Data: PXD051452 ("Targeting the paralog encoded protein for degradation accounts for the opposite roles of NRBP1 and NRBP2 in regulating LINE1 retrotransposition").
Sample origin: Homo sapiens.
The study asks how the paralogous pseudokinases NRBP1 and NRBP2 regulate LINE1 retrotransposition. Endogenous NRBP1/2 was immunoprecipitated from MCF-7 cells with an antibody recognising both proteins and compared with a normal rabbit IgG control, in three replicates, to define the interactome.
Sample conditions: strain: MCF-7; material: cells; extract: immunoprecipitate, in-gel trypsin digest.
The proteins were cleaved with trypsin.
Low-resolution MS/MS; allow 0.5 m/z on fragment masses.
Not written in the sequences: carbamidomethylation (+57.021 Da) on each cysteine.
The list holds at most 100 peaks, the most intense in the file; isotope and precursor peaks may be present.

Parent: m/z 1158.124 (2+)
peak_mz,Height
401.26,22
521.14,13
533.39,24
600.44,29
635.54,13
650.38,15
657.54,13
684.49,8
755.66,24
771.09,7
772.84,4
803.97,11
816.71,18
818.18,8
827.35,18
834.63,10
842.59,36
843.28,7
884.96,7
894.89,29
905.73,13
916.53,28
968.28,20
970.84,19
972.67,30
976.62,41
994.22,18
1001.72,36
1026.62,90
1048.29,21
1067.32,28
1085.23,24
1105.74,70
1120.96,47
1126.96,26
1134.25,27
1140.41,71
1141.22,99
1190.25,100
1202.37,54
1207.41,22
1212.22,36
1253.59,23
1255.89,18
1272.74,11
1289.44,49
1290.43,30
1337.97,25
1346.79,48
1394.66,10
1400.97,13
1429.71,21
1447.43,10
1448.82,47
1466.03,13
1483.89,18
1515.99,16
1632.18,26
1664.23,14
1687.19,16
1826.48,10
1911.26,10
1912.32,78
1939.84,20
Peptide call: [Delta:H(2)C(2)]-AVIGM[Oxidation]TAGATGAFVGTPAEVALIR (tentative, 40%)
Labelled peaks: 401.26 (y3 +LIR); 1026.62 (y10); 1272.74 (y12 +FV); 1400.97 (y14 +GA); 972.67 (b11); 1289.44 (b14 +AFV); 1346.79 (b15 +G); 1483.89 (y15-H2O); 1429.71 (b16-H2O); 1290.43 (b14 isotope)